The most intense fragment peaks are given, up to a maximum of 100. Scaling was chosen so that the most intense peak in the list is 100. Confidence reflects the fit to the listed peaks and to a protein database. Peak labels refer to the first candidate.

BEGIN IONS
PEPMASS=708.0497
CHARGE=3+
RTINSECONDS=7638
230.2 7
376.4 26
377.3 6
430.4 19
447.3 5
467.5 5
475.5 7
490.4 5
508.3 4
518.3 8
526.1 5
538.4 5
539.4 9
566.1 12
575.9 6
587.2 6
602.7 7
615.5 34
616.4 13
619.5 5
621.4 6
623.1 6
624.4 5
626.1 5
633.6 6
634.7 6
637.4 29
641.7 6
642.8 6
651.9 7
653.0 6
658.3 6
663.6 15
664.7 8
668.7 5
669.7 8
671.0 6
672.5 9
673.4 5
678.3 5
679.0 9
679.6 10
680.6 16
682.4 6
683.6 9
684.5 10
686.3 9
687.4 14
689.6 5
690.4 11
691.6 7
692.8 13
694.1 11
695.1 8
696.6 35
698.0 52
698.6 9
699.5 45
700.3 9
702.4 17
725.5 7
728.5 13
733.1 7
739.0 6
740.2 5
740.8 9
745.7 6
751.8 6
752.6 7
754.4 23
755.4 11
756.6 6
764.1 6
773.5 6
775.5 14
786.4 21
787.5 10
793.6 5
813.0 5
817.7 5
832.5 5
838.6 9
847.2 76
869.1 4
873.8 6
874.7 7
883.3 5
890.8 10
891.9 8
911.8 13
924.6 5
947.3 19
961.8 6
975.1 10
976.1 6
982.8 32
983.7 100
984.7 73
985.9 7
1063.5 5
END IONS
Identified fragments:
| m/z | ion |
|---|---|
| 376.4 | y1 |
| 377.3 | y1 M+1 |
| 430.4 | b2 |
| 518.3 | y3 |
| 566.1 | b8^2 |
| 575.9 | y9^2 |
| 615.5 | y4 |
| 616.4 | y4 M+1 |
| 698.0 | b10^2 |
| 702.4 | parent-H2O^3 |
| 728.5 | y5 |
| 733.1 | y11^2 |
| 754.4 | b11^2 |
| 786.4 | b5 |
| 787.5 | b5 M+1 |
| 847.2 | y13^2 |
| 911.8 | y14^2 |
Interpretation: (tmt)-AEPMQWASLELPAAK(tmt) with a sodium ion in place of a proton (+21.982 Da); the site is not settled
How sure: highly likely, 90%
Source protein: Cysteine and histidine-rich domain-containing protein 1 (CHORDC1, Q9UHD1); Neutral mass: 2121.127 Da

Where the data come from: The specimen is from Homo sapiens. Proteolysis was carried out with trypsin. Spectra were acquired by CID fragmentation; the instrument was Orbitrap Fusion Lumos. Low-resolution MS/MS; allow 0.5 m/z on fragment masses.